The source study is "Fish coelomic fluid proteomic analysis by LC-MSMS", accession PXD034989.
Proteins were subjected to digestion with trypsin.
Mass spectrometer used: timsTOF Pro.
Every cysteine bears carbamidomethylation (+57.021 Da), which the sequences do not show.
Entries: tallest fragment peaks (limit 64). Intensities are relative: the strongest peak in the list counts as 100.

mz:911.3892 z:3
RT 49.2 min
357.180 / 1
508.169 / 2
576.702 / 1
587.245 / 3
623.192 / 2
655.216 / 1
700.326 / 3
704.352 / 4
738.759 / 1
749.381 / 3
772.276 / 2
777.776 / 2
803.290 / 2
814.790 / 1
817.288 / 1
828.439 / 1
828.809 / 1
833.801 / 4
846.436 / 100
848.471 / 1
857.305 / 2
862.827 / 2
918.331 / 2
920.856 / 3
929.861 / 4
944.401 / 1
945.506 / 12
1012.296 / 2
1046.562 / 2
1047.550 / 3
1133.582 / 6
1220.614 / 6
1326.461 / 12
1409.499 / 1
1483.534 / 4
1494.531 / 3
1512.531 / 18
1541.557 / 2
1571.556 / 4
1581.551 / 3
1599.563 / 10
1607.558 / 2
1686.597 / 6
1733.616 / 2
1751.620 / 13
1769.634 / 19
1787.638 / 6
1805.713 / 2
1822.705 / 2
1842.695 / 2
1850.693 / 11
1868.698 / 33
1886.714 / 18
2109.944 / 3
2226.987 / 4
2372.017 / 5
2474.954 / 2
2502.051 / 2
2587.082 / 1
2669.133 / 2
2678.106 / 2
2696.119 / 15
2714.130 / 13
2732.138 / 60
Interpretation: GSSEM[+15.9949]DCNDKGEWSSTVPTCEVIK
Est. probability: 90%
Modified residues: oxidation on M5 | Formula: C110H174N30O45S3 | Theoretical neutral mass: 2731.1411 Da | Matched intensity: 74% | Bonds covered: 11 of 23 | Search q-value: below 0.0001 | Neutral mass: 2731.146 Da
Peak labels: [(508.169, "b5+"), (587.245, "internal-PTCEV"), (623.192, "b6+"), (655.216, "b12-NH3++"), (700.326, "internal-PTCEVI"), (749.381, "y6+"), (846.436, "y7+"), (945.506, "y8+"), (1012.296, "b9+"), (1046.562, "y9+"), (1133.582, "y10+"), (1220.614, "y11+"), (1326.461, "b12+"), (1494.531, "b13-H2O+"), (1512.531, "b13+"), (1581.551, "b14-H2O+"), (1599.563, "b14+"), (1686.597, "b15+"), (1769.634, "b16-H2O+"), (1787.638, "b16+"), (1822.705, "b17-CH4SO+"), (1868.698, "b17-H2O+"), (1886.714, "b17+"), (2109.944, "y18+"), (2372.017, "y20+"), (2732.138, "precursor+")]